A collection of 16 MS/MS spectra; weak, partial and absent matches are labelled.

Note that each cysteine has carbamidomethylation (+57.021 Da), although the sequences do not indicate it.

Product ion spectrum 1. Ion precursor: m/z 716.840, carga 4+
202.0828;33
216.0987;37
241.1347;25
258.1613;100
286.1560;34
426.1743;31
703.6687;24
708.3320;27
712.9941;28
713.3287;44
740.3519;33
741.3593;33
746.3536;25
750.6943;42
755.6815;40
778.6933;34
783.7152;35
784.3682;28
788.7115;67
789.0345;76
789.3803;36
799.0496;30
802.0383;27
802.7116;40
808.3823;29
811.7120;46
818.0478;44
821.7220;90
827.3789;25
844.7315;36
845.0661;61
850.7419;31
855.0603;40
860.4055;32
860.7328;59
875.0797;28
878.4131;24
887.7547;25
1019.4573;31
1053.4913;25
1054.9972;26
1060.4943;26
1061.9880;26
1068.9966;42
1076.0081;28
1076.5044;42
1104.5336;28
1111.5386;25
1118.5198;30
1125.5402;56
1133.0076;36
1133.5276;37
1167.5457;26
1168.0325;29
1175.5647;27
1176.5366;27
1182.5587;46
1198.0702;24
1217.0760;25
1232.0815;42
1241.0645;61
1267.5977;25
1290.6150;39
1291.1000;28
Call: unknown

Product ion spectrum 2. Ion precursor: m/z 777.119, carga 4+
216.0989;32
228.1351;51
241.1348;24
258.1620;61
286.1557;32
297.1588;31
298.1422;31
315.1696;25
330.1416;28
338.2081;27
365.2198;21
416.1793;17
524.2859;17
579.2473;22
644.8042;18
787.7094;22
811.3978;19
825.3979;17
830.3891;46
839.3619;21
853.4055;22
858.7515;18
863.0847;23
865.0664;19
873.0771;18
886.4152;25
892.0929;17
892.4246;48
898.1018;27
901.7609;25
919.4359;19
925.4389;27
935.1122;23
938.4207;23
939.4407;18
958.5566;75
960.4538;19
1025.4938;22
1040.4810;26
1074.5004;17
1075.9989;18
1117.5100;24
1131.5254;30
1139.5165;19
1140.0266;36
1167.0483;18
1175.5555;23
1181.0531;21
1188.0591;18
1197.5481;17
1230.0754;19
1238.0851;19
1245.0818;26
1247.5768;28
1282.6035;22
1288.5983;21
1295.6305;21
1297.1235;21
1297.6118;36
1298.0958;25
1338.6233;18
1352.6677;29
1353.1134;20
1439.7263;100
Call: no reliable match

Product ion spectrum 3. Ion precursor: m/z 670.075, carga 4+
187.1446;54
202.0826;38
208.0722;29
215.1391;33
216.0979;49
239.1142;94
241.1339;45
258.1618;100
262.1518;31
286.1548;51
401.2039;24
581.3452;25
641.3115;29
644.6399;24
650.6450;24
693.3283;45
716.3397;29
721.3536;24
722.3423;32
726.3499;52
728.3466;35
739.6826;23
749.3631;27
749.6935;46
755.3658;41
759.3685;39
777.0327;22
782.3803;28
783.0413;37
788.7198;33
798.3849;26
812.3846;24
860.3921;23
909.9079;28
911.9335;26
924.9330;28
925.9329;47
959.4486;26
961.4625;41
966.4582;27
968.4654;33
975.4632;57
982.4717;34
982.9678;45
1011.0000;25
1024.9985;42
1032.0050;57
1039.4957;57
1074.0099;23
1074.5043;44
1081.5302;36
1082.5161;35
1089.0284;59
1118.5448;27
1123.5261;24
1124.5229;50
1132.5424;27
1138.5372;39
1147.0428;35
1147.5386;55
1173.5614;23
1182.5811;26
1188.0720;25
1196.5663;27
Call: no confident match

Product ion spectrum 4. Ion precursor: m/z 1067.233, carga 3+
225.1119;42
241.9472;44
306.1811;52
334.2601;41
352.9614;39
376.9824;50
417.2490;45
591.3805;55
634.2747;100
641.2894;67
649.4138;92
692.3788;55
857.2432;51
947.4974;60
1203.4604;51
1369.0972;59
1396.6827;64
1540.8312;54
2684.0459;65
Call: no peptide assigned

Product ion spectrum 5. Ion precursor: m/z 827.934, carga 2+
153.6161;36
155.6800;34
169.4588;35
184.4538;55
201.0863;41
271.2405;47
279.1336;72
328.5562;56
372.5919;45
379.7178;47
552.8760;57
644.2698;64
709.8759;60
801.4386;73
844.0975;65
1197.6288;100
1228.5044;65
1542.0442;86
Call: none found

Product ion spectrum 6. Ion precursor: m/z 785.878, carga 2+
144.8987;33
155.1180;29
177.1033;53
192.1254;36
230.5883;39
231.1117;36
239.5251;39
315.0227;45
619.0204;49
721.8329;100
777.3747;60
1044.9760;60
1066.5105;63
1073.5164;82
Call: unassigned

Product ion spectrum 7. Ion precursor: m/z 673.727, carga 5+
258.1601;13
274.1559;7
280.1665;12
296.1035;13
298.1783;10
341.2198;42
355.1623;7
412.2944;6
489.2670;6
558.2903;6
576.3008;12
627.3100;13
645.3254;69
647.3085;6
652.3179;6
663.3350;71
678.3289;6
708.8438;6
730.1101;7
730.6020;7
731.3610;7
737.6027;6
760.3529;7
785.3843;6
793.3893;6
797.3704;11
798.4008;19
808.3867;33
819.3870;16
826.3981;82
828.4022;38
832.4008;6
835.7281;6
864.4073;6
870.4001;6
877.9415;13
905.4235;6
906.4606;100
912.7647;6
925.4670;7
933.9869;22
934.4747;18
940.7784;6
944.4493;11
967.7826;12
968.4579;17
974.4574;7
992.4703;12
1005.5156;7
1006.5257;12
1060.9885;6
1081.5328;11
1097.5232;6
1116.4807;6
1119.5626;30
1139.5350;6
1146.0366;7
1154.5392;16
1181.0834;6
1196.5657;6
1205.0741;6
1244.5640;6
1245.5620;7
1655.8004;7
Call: unassigned

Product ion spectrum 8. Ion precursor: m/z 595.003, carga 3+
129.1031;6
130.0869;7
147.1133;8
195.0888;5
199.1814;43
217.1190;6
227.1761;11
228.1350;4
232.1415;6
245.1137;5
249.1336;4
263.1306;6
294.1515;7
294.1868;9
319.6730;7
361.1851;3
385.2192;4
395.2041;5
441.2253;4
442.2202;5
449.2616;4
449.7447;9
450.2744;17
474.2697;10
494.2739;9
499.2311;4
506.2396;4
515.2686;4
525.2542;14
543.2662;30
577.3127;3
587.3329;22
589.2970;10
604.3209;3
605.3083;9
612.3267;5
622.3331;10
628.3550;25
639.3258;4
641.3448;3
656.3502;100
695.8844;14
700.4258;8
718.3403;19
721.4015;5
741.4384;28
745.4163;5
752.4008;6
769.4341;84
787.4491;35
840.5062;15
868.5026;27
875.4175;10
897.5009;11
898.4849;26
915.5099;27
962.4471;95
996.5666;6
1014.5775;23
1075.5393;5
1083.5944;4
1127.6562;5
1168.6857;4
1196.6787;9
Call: unidentified

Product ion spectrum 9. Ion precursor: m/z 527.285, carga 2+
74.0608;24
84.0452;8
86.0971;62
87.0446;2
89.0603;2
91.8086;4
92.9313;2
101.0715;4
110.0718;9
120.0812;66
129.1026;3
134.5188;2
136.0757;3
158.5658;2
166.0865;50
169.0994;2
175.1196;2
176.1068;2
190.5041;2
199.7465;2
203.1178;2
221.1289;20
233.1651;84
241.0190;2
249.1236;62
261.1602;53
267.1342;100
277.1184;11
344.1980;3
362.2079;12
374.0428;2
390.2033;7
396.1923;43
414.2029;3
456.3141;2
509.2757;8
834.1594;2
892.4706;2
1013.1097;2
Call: no reliable match

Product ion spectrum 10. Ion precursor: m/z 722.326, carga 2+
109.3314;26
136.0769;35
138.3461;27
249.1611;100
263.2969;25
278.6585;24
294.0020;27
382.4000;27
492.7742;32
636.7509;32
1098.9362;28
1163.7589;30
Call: no confident match

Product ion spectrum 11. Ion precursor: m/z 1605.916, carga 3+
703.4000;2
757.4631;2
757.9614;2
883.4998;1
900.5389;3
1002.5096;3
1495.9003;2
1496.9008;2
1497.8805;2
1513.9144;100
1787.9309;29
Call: no reliable match

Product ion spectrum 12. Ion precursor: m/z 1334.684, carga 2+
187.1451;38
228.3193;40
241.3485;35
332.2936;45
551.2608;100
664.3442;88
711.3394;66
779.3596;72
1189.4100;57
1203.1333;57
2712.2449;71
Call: unknown

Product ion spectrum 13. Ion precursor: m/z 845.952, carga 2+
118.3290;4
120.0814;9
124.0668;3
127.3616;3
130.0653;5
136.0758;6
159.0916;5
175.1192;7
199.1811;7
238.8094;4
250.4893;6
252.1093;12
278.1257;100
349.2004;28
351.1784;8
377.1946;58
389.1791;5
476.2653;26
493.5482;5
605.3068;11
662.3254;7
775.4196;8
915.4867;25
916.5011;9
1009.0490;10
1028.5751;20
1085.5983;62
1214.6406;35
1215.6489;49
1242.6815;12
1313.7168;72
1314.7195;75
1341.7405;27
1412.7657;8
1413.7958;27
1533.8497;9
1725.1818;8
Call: no confident match

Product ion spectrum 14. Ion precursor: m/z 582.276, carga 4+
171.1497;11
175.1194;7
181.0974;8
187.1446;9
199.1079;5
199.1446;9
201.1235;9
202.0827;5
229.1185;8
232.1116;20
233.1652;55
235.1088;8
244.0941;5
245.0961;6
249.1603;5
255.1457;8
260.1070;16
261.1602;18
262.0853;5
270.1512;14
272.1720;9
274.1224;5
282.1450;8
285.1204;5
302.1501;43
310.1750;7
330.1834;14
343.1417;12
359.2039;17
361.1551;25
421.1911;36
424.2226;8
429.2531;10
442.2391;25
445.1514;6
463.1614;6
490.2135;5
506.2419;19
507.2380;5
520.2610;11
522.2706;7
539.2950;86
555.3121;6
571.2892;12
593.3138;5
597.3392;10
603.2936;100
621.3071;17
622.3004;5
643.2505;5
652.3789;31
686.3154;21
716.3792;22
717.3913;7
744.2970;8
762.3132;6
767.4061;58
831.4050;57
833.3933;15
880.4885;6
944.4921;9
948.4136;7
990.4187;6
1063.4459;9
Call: FICVTPTTCSNTIDLPM[Oxidation]SPR (99%)
Annotated peaks:
| m/z | ion |
|---|---|
| 175.1194 | y1 |
| 181.0974 | internal-TP-H2O |
| 199.1079 | internal-TP |
| 201.1235 | internal-VT |
| 202.0827 | internal-SN |
| 229.1185 | internal-ID |
| 232.1116 | internal-CV-CO |
| 233.1652 | a2 |
| 245.0961 | internal-PM[Oxidation] |
| 255.1457 | y2-NH3 |
| 260.1070 | internal-CV |
| 261.1602 | b2 |
| 262.0853 | internal-TC |
| 270.1512 | y5-CH4SO^2+ |
| 272.1720 | y2 |
| 274.1224 | internal-IC |
| 302.1501 | y5^2+ |
| 343.1417 | internal-CVT-H2O |
| 359.2039 | y3 |
| 361.1551 | internal-CVT |
| 421.1911 | b3 |
| 442.2391 | y4-CH4SO |
| 463.1614 | internal-TCSN |
| 506.2419 | y4 |
| 507.2380 | y4 isotope |
| 520.2610 | b4 |
| 539.2950 | y5-CH4SO |
| 571.2892 | y10-H2O^2+ |
| 593.3138 | a5 |
| 603.2936 | y5 |
| 621.3071 | b5 |
| 622.3004 | b5 isotope |
| 652.3789 | y6-CH4SO |
| 716.3792 | y6 |
| 717.3913 | y6 isotope |
| 767.4061 | y7-CH4SO |
| 831.4050 | y7 |
| 880.4885 | y8-CH4SO |
| 944.4921 | y8 |

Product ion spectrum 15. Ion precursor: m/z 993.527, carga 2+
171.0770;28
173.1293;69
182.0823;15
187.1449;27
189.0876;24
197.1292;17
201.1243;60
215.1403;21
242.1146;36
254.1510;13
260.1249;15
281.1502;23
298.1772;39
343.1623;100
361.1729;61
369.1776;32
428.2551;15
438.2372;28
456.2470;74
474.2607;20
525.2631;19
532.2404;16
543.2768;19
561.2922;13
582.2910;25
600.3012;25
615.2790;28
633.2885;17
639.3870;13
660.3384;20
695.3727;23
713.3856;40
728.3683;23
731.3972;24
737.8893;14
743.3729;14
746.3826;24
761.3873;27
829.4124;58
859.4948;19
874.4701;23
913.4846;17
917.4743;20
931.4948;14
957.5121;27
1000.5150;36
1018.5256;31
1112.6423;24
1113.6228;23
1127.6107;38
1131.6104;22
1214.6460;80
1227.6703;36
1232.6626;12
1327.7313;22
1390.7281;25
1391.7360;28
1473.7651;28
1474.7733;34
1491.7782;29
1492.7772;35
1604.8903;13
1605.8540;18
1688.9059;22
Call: unassigned

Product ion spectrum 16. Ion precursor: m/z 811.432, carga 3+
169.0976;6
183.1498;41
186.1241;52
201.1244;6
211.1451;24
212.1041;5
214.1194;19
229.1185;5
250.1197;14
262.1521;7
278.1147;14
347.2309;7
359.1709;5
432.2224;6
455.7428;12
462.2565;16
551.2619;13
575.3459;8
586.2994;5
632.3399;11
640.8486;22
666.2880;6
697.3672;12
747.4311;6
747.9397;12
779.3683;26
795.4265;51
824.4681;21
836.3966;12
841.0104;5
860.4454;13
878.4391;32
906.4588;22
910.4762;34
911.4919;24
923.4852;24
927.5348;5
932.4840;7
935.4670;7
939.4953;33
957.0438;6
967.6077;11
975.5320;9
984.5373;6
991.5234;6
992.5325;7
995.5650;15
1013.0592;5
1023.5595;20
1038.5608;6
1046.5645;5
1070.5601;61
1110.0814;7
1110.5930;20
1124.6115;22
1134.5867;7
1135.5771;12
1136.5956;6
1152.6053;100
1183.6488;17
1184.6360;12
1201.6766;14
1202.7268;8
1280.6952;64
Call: unassigned

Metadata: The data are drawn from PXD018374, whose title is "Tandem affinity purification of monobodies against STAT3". Sample species: Homo sapiens. Tandem affinity purification of tagged monobodies against STAT3 from two human leukemia cell lines to test target specificity. Each lane of the SDS-PAGE gel was cut into 4 slices, giving 16 samples. The design is an affinity-enrichment experiment using two monobodies in Jurkat and K562 cells. MS/MS acquired on Q Exactive.